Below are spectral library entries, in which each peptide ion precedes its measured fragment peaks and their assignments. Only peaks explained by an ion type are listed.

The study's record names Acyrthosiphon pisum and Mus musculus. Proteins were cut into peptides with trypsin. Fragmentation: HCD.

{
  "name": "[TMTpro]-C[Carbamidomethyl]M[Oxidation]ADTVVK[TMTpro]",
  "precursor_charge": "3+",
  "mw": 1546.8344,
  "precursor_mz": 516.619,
  "mzs": [173.128, 187.071, 189.087, 199.071, 201.123, 217.082, 219.080, 270.109, 275.698, 288.119, 305.215, 437.250, 451.320, 465.245, 548.282, 550.388, 612.281, 619.319, 649.457, 655.323, 683.318, 734.346, 750.504, 798.344, 835.394, 865.531, 871.397, 881.381, 899.392, 934.462, 970.466, 980.449, 998.461],
  "intensities": [9, 1, 2, 6, 3, 9, 1, 6, 2, 2, 8, 3, 83, 40, 8, 100, 36, 8, 14, 5, 21, 17, 7, 21, 7, 2, 2, 25, 19, 2, 2, 2, 3],
  "ion": ["internal TV-CO", "internal AD", "internal DT-CO", "internal DT-H2O", "internal TV", "internal DT", "internal M[Oxidation]A", "internal ADT-H2O", "y2++", "internal ADT", "whole tag", "a1+", "y1+", "b1+", "b2-CH4SO+", "y2+", "b2+", "b3-CH4SO+", "y3+", "a3+", "b3+", "b4-CH4SO+", "y4+", "b4+", "b5-CH4SO+", "y5+", "a5+", "b5-H2O+", "b5+", "b6-CH4SO+", "a6+", "b6-H2O+", "b6+"]
}
Estimated probability: 0.99